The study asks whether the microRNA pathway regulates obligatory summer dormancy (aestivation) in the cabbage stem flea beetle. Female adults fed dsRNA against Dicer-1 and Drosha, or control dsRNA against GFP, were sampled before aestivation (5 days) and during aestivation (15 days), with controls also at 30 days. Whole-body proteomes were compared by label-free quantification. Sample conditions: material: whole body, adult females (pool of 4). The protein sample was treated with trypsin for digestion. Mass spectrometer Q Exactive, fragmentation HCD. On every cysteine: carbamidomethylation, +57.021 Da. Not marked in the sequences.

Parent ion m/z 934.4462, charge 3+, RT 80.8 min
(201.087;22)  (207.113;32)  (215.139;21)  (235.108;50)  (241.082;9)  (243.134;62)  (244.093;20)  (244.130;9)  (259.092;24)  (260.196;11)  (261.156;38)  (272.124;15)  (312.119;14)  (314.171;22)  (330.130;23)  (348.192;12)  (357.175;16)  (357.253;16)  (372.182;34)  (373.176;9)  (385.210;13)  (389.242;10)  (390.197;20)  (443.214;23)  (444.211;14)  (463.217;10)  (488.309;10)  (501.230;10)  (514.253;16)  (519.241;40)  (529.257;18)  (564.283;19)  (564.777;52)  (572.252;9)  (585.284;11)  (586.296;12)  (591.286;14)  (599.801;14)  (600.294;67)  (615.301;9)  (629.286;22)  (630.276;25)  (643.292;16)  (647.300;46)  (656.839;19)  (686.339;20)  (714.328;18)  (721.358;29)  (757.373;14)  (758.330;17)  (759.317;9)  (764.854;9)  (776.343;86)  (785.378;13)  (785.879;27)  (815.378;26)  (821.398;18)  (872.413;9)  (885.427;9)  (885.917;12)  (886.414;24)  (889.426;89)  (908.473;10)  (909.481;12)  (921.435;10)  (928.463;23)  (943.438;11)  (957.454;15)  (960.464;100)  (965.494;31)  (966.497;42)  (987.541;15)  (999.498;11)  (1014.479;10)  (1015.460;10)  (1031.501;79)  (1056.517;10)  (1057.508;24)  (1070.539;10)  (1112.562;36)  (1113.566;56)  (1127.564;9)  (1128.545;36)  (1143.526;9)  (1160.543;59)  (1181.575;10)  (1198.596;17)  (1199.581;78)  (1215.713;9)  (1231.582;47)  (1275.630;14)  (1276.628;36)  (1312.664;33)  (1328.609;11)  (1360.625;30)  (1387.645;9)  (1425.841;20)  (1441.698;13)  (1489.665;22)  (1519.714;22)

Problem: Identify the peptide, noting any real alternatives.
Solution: LEAEKDELQ[+0.9840]AALEEAEAALEQEENK
Assignment confidence: very strong

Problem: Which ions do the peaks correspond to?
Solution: y(8) (960.464) | y(7) (889.426) | y(6) (776.343) | y(9) (1031.501) | b(11) (1199.581) | b(11)^2 (600.294) | b(2) (243.134) | y(10) (1160.543) | b(10)^2 (564.777) | y(11) (1231.582) | y(5) (647.300) | y(4) (519.241) | y(2) (261.156) | b(10) (1128.545) | b(12) (1312.664) | y(12) (1360.625) | b(13)^2 (721.358) | b(14)^2 (785.879) | b(7) (815.378) | y(5)-NH3 (630.276) | b(9) (1057.508) | internal EE (259.092) | b(16)^2 isotope (886.414) | b(4) (443.214) | b(8) (928.463) | internal EAE (330.130) | y(5)-H2O (629.286) | internal EA (201.087) | b(3) (314.171) | y(13) (1489.665) | a(2) (215.139) | y(3) (390.197) | internal EN (244.093) | b(6) (686.339) | b(12)^2 (656.839) | b(15)^2 (821.398) | b(9)^2 (529.257) | y(6)-H2O (758.330) | internal Q[+0.9840]AA (272.124) | b(11)-H2O^2 (591.286) | internal EAE-H2O (312.119) | internal AEKD (444.211) | b(13) (1441.698) | internal LQ[+0.9840]AA (385.210) | b(16)^2 (885.917) | y(8)-NH3 (943.438) | y(9)-NH3 (1014.479) | y(4)-H2O (501.230) | b(11)-H2O (1181.575) | b(17)^2 (921.435) | y(2)-NH3 (244.130) | y(6)-NH3 (759.317) | internal EE-H2O (241.082) | y(3)-NH3 (373.176) | y(10)-NH3 (1143.526)

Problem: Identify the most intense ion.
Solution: It is y(8) at m/z 960.464: the last 8 residues (ALEQEENK), charge 1+.

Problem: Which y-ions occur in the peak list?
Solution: y2, y3, y4, y5, y6, y7, y8, y9, y10, y11, y12 and y13.

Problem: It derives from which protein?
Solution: Myosin heavy chain, muscle (PSYICH_LOCUS1747, A0A9P0CBR1), residues 1530 to 1554.

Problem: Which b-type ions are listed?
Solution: b2, b3, b4, b6, b7, b8, b9, b10, b11, b12, b13, b14, b15, b16 and b17.